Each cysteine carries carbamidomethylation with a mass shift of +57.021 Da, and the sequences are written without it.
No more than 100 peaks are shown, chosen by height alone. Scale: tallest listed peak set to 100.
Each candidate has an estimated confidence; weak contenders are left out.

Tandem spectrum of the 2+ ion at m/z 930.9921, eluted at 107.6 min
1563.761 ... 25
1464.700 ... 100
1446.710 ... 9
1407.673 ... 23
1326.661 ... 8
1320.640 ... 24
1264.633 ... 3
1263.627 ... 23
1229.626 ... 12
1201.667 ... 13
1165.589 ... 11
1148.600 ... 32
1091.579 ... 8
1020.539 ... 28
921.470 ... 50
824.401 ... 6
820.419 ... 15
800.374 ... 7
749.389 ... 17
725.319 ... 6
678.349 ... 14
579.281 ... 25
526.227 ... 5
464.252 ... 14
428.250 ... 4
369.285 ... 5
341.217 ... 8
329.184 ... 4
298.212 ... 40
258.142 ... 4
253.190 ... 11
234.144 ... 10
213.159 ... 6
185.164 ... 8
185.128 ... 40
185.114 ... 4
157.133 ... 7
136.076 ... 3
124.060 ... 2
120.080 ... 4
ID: IAIVGSGN[+0.9840]GAVTAAVDMVSK, 99%
Modified residues: deamidation on N8
Elemental formula: C79H137N21O28S
Theoretical neutral mass: 1859.9663 Da
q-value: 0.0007
Order not fixed by the main ion series: I1-A2, M17-V18, S19-K20
Marked peaks: 234.144 = y_2, 464.252 = y_4, 579.281 = y_5, 678.349 = y_6, 749.389 = y_7, 820.419 = y_8, 921.470 = y_9, 1020.539 = y_10, 1091.579 = y_11, 1148.600 = y_12, 1263.627 = y_13, 1320.640 = y_14, 1407.673 = y_15, 1464.700 = y_16, 1563.761 = y_17, 185.128 = b_2, 298.212 = b_3, 1446.710 = y_16-18, 824.401 = b_10-17, 157.133 = a_2, 185.164 = int(IV-28), 213.159 = int(IV), 329.184 = int(GAVT), 341.217 = int(AIVG), 1264.633 = y_13 13C

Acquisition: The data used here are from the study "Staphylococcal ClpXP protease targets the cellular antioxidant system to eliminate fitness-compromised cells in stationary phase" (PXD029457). The material is from Staphylococcus aureus. Protein cleavage by trypsin. Instrument = Orbitrap Fusion Lumos.